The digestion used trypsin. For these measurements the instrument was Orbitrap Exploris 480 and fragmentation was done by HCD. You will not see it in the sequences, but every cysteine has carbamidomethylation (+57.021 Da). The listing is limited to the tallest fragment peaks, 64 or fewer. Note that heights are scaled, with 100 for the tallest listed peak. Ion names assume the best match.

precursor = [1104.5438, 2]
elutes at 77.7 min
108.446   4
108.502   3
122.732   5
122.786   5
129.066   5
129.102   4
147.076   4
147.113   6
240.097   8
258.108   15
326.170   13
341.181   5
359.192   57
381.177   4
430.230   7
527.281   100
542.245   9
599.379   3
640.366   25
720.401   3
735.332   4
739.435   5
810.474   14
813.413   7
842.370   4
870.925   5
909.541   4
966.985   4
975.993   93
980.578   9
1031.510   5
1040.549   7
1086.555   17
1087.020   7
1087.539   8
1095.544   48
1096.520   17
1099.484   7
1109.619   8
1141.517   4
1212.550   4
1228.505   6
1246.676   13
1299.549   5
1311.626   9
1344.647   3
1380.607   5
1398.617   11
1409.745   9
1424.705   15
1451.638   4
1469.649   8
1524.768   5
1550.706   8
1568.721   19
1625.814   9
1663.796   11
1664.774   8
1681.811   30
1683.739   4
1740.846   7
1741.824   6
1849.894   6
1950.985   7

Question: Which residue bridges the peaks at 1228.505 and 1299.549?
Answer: gap=71.044; residue=alanine (A); residue mass=71.037

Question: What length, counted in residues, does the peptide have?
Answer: Its length is 20 residues.

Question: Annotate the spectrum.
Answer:
- 147.113: y1
- 359.192: y3
- 430.230: y4
- 527.281: y5
- 640.366: y6
- 739.435: y7
- 810.474: y8
- 909.541: y9
- 980.578: y10
- 1109.619: y11
- 1246.676: y12
- 1409.745: y13
- 1524.768: y14
- 1625.814: y15
- 813.413: y15²⁺
- 1740.846: y16
- 870.925: y16²⁺
- 1950.985: y18
- 975.993: y18²⁺
- 258.108: b2
- 1228.505: b10
- 1299.549: b11
- 1398.617: b12
- 1469.649: b13
- 735.332: b13²⁺
- 1568.721: b14
- 1681.811: b15
- 1849.894: b17
- 129.102: y1-H2O
- 341.181: y3-H2O
- 966.985: y18-H2O²⁺
- 240.097: b2-H2O
- 1380.607: b12-H2O
- 1451.638: b13-H2O
- 1550.706: b14-H2O
- 1663.796: b15-H2O
- 1664.774: b15-NH3
- 1095.544: parent-H2O²⁺
- 326.170: internal-PLD
- 381.177: internal-PAPD
- 542.245: internal-PLDTD

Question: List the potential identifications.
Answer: EQPLDTDYHEAVAVIPAPDK [0.99]

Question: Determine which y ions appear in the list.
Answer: y1, y3, y4, y5, y6, y7, y8, y9, y10, y11, y12, y13, y14, y15, y16 and y18.

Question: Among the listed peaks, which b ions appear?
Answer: b2, b10, b11, b12, b13, b14, b15 and b17.

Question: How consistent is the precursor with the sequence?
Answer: The error is -0.7 ppm relative to the theoretical m/z of 1104.5446.

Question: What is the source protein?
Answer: Protein GrpE (grpE, A0A415ANI8, Bacteroides intestinalis), residues 161 to 180.